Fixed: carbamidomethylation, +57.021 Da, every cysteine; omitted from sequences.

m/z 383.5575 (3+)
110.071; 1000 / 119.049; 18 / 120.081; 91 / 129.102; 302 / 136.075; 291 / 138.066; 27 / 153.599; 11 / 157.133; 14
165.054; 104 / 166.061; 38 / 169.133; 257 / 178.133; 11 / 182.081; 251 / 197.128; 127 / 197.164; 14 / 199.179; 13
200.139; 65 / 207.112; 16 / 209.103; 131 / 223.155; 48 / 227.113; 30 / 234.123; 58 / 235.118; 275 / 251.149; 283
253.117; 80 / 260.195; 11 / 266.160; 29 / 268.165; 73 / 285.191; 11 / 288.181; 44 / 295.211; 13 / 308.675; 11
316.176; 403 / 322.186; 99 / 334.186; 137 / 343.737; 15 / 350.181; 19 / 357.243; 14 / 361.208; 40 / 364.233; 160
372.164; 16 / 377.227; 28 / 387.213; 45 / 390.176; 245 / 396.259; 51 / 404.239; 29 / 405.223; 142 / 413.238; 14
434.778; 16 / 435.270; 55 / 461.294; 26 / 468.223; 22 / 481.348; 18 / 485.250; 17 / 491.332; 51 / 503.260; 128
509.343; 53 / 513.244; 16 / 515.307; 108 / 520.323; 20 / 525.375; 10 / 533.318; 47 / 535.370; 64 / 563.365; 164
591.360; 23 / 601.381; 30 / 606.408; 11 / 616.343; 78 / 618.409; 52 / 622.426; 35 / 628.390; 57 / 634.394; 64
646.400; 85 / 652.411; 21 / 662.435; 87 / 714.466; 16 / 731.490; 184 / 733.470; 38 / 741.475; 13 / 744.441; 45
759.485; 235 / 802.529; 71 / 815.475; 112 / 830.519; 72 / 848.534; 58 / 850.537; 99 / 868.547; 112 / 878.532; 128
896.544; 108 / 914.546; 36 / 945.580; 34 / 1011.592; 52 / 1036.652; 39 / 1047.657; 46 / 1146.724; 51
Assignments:
110.071  immonium H
316.176  b3-H2O
136.075  immonium Y
251.149  int LH
235.118  b2
169.133  int PV-CO
182.081  y1
390.176  y3
759.485  b7
731.490  a7
364.233  int ILH
405.223  b4
334.186  b3
209.103  int HA
878.532  b8-H2O
503.260  y4
197.128  int PV
868.547  a8
815.475  y7
896.544  b8
515.307  b5-H2O
322.186  int LHA
646.400  b6
253.117  y2
616.343  y5
268.165  int PVA
200.139  int AK
628.390  b6-H2O
435.270  int ILHA
509.343  int PVAKI
618.409  a6
1011.592  y9
396.259  int PVAK
223.155  int LH-CO
533.318  b5
744.441  y6
387.213  b4-H2O
914.546  y8
622.426  int PVAKIL
377.227  a4
485.250  y4-H2O
372.164  y3-H2O
741.475  b7-H2O
308.675  y5(2+)
Peptide call: HPVAKILHAY, probability 99%
Modifications: none; Molecular formula: C55H85N15O12; Monoisotopic mass: 1147.6502 Da; Precursor error: +0.4 ppm; Explained intensity: 73%; Cleavages seen: 9 of 9; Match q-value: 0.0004; From protein: Transmembrane protein 131-like (TMEM131L, A2VDJ0); Measured neutral mass: 1147.651 Da; Stretches of unproven order: none

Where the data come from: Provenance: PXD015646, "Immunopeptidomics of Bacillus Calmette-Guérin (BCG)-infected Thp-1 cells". Sample conditions: organism: Homo sapiens infected with Mycobacterium bovis BCG; strain: THP-1; material: macrophage-like cells (PMA-differentiated); treatment: infection with BCG-GFP; extract: HLA class I-bound peptides (W6/32 immunoprecipitation); fraction: pooled odd HPLC fractions. These peptides were analyzed without prior protease digestion. MS/MS acquired on Orbitrap Fusion Lumos.